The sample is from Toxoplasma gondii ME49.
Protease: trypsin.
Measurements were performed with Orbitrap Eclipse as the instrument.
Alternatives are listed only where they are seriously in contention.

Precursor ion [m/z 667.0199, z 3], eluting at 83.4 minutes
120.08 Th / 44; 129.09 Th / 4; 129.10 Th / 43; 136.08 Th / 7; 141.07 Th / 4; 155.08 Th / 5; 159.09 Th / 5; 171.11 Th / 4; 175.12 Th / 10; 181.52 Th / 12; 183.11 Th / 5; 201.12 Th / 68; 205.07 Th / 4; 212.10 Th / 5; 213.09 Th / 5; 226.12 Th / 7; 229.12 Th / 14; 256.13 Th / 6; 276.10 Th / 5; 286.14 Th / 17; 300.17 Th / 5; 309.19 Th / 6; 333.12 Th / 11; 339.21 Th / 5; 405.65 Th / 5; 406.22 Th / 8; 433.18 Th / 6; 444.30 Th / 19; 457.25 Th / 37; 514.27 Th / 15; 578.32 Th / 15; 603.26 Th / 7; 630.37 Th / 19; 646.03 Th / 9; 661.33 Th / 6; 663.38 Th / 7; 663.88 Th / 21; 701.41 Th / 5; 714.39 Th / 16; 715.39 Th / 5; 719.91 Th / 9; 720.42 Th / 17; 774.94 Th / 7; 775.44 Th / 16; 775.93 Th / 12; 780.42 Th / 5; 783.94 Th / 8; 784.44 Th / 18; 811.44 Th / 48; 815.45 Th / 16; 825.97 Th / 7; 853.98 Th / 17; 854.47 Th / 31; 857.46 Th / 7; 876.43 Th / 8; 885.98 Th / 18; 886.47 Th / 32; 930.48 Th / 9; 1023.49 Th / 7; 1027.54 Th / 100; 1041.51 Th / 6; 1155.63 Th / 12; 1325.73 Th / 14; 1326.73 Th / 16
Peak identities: 175.12 is y1, 444.30 is y4, 630.37 is y5, 701.41 is y6, 815.45 is y7, 930.48 is y8, 1027.54 is y9, 514.27 is y9²⁺, 1155.63 is y10, 578.32 is y10²⁺, 1325.73 is y12, 663.38 is y12²⁺, 719.91 is y13²⁺, 783.94 is y14²⁺, 857.46 is y15²⁺, 885.98 is y16²⁺, 229.12 is b2, 286.14 is b3, 433.18 is b4, 774.94 is y14-H2O²⁺, 853.98 is y16-CH4SO²⁺, 201.12 is a2, 171.11 is LG internal, 205.07 is GM(ox) internal, 213.09 is PD internal, 276.10 is M(ox)Q internal, 333.12 is GM(ox)Q internal, 159.09 is immonium W, 854.47 is y16-CH4SO²⁺ M+1, 886.47 is y16²⁺ M+1, 1326.73 is y12 M+1
Call: DLGM(ox)QIGLKPDNAWGIVR (prob. 0.99)
Elemental formula: C88H143N25O26S
Monoisotopic mass: 1998.0357 Da
Precursor mass error: +1.1 ppm
Bonds covered: 13 of 17
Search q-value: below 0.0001
Protein: Eukaryotic translation initiation factor 3 subunit 7, putative (TGME49_317720, A0A125YUR1)
Location: 532-549
Protein's organism: Toxoplasma gondii
Neutral mass: 1998.038 Da